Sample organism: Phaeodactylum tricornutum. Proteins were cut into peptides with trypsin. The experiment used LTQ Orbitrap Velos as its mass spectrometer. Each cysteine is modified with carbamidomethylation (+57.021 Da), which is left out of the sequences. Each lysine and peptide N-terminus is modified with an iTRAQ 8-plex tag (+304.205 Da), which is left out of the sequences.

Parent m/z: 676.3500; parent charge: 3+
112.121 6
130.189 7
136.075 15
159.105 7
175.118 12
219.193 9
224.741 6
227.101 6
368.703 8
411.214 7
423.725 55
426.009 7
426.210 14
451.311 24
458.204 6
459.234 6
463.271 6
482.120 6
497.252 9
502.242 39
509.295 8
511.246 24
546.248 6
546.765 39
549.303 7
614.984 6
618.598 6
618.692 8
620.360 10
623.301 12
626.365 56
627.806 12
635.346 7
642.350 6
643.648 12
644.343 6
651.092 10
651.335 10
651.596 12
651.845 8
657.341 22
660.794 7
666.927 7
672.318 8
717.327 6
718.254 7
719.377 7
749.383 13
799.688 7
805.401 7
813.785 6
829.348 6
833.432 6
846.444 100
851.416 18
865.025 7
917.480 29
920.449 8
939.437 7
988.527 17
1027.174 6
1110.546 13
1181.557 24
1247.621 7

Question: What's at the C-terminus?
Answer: Arginine [R].

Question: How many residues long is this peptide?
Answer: It contains 16 residues.

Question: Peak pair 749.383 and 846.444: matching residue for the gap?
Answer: The observed gap, 97.061, agrees with the residue mass of proline (P), 97.053.

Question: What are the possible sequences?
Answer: ASCIDSTAAPEAVFQR
Reliability: high, 90%

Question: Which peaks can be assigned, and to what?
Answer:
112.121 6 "?"
130.189 7 "?"
136.075 15 "?"
159.105 7 "?"
175.118 12 "y1"
219.193 9 "?"
224.741 6 "?"
227.101 6 "?"
368.703 8 "?"
411.214 7 "?"
423.725 55 "y7++"
426.009 7 "?"
426.210 14 "?"
451.311 24 "?"
458.204 6 "?"
459.234 6 "?"
463.271 6 "?"
482.120 6 "?"
497.252 9 "?"
502.242 39 "?"
509.295 8 "?"
511.246 24 "?"
546.248 6 "?"
546.765 39 "?"
549.303 7 "?"
614.984 6 "?"
618.598 6 "?"
618.692 8 "?"
620.360 10 "y5"
623.301 12 "b3"
626.365 56 "?"
627.806 12 "?"
635.346 7 "?"
642.350 6 "?"
643.648 12 "?"
644.343 6 "?"
651.092 10 "?"
651.335 10 "?"
651.596 12 "?"
651.845 8 "?"
657.341 22 "?"
660.794 7 "?"
666.927 7 "?"
672.318 8 "?"
717.327 6 "?"
718.254 7 "?"
719.377 7 "?"
749.383 13 "y6"
799.688 7 "?"
805.401 7 "?"
813.785 6 "?"
829.348 6 "?"
833.432 6 "?"
846.444 100 "y7"
851.416 18 "b5"
865.025 7 "?"
917.480 29 "y8"
920.449 8 "b6-H2O"
939.437 7 "?"
988.527 17 "y9"
1027.174 6 "?"
1110.546 13 "b8"
1181.557 24 "b9"
1247.621 7 "?"